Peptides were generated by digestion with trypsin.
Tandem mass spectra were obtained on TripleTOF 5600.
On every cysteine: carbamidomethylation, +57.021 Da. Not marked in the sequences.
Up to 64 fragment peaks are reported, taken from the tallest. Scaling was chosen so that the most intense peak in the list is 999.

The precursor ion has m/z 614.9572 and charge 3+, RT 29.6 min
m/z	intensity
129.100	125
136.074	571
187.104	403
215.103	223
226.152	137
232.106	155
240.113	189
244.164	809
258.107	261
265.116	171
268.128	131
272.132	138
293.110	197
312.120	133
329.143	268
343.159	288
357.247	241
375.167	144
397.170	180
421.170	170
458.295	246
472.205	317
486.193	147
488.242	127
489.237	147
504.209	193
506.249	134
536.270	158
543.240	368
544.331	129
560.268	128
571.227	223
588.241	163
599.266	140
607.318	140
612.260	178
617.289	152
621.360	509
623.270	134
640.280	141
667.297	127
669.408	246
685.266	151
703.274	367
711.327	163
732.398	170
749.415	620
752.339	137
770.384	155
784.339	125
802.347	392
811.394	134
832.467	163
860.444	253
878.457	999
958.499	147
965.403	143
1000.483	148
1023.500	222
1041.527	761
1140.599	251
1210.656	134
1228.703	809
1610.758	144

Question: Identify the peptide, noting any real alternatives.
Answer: DVQEACVYEQYTLPK, probability 0.99

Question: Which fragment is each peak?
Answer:
- immonium Y, 136.07
- a2, 187.10
- b2, 215.10
- y2, 244.16
- int QE, 258.11
- int YT, 265.12
- int QEA, 329.14
- b3, 343.16
- y3, 357.25
- int YEQ, 421.17
- y4, 458.30
- b4, 472.21
- b5, 543.24
- y5, 621.36
- b6-18, 685.27
- b6, 703.27
- y6-17, 732.40
- y6, 749.42
- b7-18, 784.34
- b7, 802.35
- y7-18, 860.44
- y7, 878.46
- b8, 965.40
- y8-18, 1023.50
- y8, 1041.53
- y9, 1140.60
- y13-18, 1610.76

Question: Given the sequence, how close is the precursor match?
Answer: Theory gives m/z 614.9575; the error is then -0.4 ppm.

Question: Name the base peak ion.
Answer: m/z 878.457 represents y7, namely the last 7 residues (EQYTLPK), charge 1+.

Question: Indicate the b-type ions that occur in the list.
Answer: b2, b3, b4, b5, b6, b7 and b8.

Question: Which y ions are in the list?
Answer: y2, y3, y4, y5, y6, y7, y8 and y9.